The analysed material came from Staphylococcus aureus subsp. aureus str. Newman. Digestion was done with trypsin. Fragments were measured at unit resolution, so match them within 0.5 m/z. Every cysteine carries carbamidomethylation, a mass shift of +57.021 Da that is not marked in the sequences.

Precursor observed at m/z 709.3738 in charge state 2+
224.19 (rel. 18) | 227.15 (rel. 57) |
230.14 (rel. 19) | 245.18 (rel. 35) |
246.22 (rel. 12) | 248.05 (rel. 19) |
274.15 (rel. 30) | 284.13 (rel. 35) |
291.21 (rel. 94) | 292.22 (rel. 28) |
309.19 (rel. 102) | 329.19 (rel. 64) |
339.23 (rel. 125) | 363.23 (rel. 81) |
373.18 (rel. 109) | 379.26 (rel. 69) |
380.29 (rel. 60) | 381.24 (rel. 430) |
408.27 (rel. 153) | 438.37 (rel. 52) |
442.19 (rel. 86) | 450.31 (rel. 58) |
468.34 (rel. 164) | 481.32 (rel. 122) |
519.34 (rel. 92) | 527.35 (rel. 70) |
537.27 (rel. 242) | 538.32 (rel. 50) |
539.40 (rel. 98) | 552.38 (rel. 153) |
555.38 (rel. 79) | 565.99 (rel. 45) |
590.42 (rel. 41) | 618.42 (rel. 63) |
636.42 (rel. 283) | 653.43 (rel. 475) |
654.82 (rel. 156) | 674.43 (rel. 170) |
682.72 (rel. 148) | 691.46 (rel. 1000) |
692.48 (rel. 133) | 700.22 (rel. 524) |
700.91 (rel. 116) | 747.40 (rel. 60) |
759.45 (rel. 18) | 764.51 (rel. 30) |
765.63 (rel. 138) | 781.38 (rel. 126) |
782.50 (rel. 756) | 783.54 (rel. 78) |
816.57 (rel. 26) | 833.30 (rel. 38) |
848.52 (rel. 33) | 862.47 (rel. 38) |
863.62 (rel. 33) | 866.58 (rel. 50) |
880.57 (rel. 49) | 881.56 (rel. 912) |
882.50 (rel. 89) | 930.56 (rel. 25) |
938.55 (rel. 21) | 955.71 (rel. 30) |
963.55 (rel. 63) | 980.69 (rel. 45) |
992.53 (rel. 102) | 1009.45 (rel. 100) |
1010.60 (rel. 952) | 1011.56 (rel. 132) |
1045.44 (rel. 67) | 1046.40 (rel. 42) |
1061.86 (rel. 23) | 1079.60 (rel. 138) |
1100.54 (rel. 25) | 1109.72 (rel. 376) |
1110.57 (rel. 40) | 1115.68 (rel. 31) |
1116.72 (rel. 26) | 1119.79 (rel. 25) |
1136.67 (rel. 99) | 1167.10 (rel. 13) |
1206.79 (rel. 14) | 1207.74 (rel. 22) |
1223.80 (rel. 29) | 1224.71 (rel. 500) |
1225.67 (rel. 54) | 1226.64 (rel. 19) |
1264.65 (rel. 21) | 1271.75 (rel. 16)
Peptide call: GK[Label:13C(6)15N(2)]DVEVETNVGPR[Label:13C(6)15N(4)]
Confidence: almost certain
Modifications: a heavy SILAC label on K2 and a heavy SILAC label on R13; Formula: C46[13C]12H98N12[15N]6O22; Precursor error: +0.2 ppm; Share of listed intensity explained: 61%; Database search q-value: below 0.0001; Protein's organism: Staphylococcus aureus; Precursor neutral mass: 1416.733 Da
Fragment matches: b3-H2O 291.21, b3 309.19, y3 339.23, b4 408.27, y4 438.37, b5-H2O 519.34, b5 537.27, b5 isotope 538.32, y5 552.38, y10²⁺ 555.38, b6-H2O 618.42, b6 636.42, y6 653.43, precursor-H2O²⁺ 700.22, b7-H2O 747.40, y7-H2O 764.51, y7 782.50, y7 isotope 783.54, b8-H2O 848.52, b8 866.58, y8 881.56, y8 isotope 882.50, b9-NH3 963.55, b9 980.69, y9-H2O 992.53, y9 1010.60, y9 isotope 1011.56, b10 1079.60, y10 1109.72, y10 isotope 1110.57, b11 1136.67, y11-NH3 1207.74, y11 1224.71, y11 isotope 1225.67